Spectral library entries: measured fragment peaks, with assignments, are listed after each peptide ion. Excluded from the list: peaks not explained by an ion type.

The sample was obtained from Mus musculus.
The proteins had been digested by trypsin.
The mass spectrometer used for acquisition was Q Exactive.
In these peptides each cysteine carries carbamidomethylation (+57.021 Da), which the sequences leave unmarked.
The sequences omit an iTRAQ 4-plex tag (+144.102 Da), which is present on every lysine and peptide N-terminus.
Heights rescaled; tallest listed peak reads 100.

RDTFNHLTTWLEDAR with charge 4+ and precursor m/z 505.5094
productMz 102.055, i 5, ion imm. E
productMz 110.071, i 39, ion imm. H
productMz 120.081, i 9, ion imm. F
productMz 145.108, i 7, ion tag ion
productMz 158.092, i 8, ion y1-NH3
productMz 159.092, i 59, ion imm. W
productMz 175.119, i 23, ion y1
productMz 208.622, i 3, ion b2++
productMz 215.139, i 5, ion internal LT
productMz 229.129, i 7, ion y2-NH3
productMz 243.134, i 4, ion internal LE
productMz 246.156, i 100, ion y2
productMz 305.823, i 4, ion b6+++
productMz 344.156, i 4, ion y3-NH3
productMz 361.183, i 17, ion y3
productMz 389.702, i 20, ion b5++
productMz 449.718, i 10, ion b6-NH3++
productMz 458.231, i 69, ion b6++
productMz 472.215, i 7, ion y4-H2O
productMz 490.225, i 37, ion y4
productMz 514.773, i 14, ion b7++
productMz 556.292, i 21, ion b8-H2O++
productMz 565.298, i 5, ion b8++
productMz 603.307, i 32, ion y5
productMz 606.816, i 6, ion b9-H2O++
productMz 607.308, i 4, ion b9-NH3++
productMz 615.822, i 4, ion b9++
productMz 664.353, i 5, ion b4
productMz 750.403, i 5, ion a5
productMz 761.372, i 4, ion b5-NH3
productMz 778.397, i 55, ion b5
productMz 789.389, i 11, ion y6
productMz 887.459, i 5, ion a6
productMz 890.437, i 7, ion y7
productMz 898.430, i 4, ion b6-NH3
productMz 915.455, i 15, ion b6
productMz 991.484, i 4, ion y8
Assignment confidence: near certain, 99%

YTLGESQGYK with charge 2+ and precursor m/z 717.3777
productMz 101.071, i 8, ion imm. Q
productMz 136.076, i 13, ion imm. Y
productMz 145.108, i 92, ion tag ion
productMz 273.119, i 8, ion internal SQG
productMz 280.177, i 11, ion a1
productMz 291.215, i 100, ion y1
productMz 308.173, i 23, ion b1
productMz 391.210, i 10, ion b2-H2O
productMz 409.221, i 17, ion b2
productMz 454.278, i 28, ion y2
productMz 494.309, i 9, ion a3
productMz 511.300, i 54, ion y3
productMz 522.305, i 8, ion b3
productMz 579.325, i 8, ion b4
productMz 621.346, i 5, ion y4-H2O
productMz 622.332, i 13, ion y4-NH3
productMz 639.358, i 8, ion y4
productMz 708.371, i 14, ion b5
productMz 726.390, i 30, ion y5
productMz 855.439, i 8, ion y6
productMz 912.454, i 29, ion y7
productMz 1025.539, i 16, ion y8
productMz 1126.592, i 15, ion y9
Assignment confidence: near certain, 99%